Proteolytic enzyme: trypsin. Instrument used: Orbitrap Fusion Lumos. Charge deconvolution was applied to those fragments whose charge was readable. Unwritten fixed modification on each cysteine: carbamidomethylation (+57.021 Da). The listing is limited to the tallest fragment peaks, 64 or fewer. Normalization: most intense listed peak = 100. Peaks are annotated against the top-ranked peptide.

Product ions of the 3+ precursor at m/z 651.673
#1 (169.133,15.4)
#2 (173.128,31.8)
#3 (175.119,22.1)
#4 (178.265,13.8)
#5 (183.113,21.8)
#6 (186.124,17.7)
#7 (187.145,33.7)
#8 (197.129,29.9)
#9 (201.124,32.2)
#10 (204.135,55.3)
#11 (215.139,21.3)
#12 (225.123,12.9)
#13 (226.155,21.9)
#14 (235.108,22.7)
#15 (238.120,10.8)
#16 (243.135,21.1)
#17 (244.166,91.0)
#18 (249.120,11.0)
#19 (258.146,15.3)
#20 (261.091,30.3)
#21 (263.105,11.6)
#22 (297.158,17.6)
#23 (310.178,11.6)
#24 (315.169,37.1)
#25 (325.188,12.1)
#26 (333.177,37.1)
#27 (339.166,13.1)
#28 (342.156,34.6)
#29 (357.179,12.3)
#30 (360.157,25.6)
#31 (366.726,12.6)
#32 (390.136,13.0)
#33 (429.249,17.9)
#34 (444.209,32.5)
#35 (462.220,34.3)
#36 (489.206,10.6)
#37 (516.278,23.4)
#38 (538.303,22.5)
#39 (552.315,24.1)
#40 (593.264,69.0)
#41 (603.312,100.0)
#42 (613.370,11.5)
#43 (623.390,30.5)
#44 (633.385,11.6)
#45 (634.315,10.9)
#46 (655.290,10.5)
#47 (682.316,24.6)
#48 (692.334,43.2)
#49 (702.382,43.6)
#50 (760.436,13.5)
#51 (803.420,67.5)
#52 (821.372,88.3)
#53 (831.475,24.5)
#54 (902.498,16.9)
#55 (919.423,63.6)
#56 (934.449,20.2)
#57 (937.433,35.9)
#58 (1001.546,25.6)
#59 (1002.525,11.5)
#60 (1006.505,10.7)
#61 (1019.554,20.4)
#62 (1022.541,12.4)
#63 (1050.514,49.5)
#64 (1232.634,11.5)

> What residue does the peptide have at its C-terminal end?
It is lysine (K).

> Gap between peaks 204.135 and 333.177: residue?
A gap of 129.042 fits glutamate (E), residue mass 129.043.

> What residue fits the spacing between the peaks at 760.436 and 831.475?
Subtraction gives 71.039, which matches the residue mass of alanine (A) (71.037).

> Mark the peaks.
204.135 y2 +GK | 333.177 y3 +E | 462.220 y4 +E | 593.264 y5 +M | 692.334 y6 +V | 821.372 y7 +E | 934.449 y8 +I | 613.370 b5 | 760.436 b6 +F | 831.475 b7 +A | 1019.554 b9 +ST | 186.124 y2-H2O | 315.169 y3-H2O | 444.209 y4-H2O | 1001.546 b9-H2O | 1002.525 b9-NH3 | 357.179 internal LQD | 360.157 internal EVM | 390.136 internal MEE | 489.206 internal EVME

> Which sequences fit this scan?
#1 KKLQDFASTIEVMEEGK (confidence 99%)

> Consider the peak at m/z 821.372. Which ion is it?
m/z 821.372 is y7: the last 7 residues (EVMEEGK), charge 1+.

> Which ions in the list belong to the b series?
b5, b6, b7 and b9.

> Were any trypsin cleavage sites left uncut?
After K1 and K2; 2 in total.